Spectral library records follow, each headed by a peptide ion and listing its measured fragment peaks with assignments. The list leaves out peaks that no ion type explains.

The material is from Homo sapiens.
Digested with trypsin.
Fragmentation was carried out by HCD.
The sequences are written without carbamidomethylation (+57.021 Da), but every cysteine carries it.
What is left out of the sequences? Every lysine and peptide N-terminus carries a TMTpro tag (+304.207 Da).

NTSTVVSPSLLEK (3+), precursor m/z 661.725
-----
157.097 <185> (int. SP-CO)
167.081 <274> (int. SP-H2O)
173.128 <72> (int. TV-CO)
185.092 <318> (int. SP)
187.108 <94> (int. VS)
201.123 <70> (int. TV)
254.113 <238> (int. SPS-H2O)
272.124 <93> (int. SPS)
280.165 <200> (int. PSL-H2O)
298.176 <176> (int. PSL)
305.215 <170> (tag ion)
419.258 <141> (b1+)
451.320 <880> (y1+)
495.812 <60> (y6++)
520.305 <135> (b2+)
562.351 <159> (y2-H2O+)
580.363 <1000> (y2+)
589.326 <106> (b3-H2O+)
607.338 <189> (b3+)
680.387 <73> (a4+)
690.374 <686> (b4-H2O+)
693.446 <727> (y3+)
708.384 <965> (b4+)
779.458 <182> (a5+)
789.442 <227> (b5-H2O+)
806.530 <139> (y4+)
807.452 <994> (b5+)
893.562 <193> (y5+)
906.521 <615> (b6+)
975.543 <141> (b7-H2O+)
990.615 <250> (y6+)
993.553 <381> (b7+)
1077.648 <81> (y7+)
1159.626 <52> (b9-H2O+)
-----
Confidence: 99%

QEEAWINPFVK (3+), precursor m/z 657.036
-----
120.081 <455> (F immonium)
159.091 <883> (W immonium)
212.103 <48> (int. NP)
217.133 <204> (int. PF-CO)
228.134 <53> (int. IN)
245.128 <155> (int. PF)
305.215 <150> (tag ion)
397.759 <59> (y4++)
433.272 <108> (b1+)
451.321 <782> (y1+)
550.389 <468> (y2+)
562.314 <113> (b2+)
663.366 <53> (a3+)
691.359 <388> (b3+)
697.457 <226> (y3+)
734.400 <131> (a4+)
762.395 <1000> (b4+)
794.509 <377> (y4+)
908.552 <87> (y5+)
920.479 <148> (a5+)
948.473 <438> (b5+)
1061.557 <59> (b6+)
1175.605 <54> (b7+)
-----
Confidence: 90%